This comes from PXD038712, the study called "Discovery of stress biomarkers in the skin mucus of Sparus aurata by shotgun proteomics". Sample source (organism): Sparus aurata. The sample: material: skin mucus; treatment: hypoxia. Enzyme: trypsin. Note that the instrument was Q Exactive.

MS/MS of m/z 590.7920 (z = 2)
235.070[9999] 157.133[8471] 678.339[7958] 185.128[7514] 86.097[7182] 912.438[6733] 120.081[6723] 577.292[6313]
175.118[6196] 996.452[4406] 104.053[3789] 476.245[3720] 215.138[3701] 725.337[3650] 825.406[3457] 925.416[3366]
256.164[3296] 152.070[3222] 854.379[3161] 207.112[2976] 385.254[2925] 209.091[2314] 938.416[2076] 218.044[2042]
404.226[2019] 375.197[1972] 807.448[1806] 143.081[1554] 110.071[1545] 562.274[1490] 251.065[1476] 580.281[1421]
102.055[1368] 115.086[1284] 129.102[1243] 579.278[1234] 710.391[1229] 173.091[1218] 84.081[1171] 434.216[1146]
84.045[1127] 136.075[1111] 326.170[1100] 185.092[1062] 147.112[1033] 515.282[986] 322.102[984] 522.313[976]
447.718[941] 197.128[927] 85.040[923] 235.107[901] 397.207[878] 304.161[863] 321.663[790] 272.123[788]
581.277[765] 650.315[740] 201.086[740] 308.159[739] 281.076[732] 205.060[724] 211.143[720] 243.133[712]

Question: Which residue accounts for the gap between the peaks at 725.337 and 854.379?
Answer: Measured gap 129.042 versus residue mass 129.043: a match to glutamate (E).

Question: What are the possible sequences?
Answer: ALAAEYQQMR
Probability: 0.99

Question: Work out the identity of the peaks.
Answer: {"a2+": 157.133, "b2+": 185.128, "imm(L/I)": 86.097, "y1+": 175.118, "y8+": 996.452, "imm(M)": 104.053, "y5+": 725.337, "y7+": 925.416, "b3+": 256.164, "y6+": 854.379, "y4+": 562.274, "imm(E)": 102.055, "y3+": 434.216, "imm(E-H2O)": 84.045, "imm(Y)": 136.075, "AAE internal": 272.123}

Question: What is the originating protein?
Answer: Tripartite motif containing 25 (trim25, A0A671TFY1), residues 237 to 246.

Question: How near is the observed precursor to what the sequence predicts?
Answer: Against the calculated m/z of 590.7926, the error is -1.0 ppm.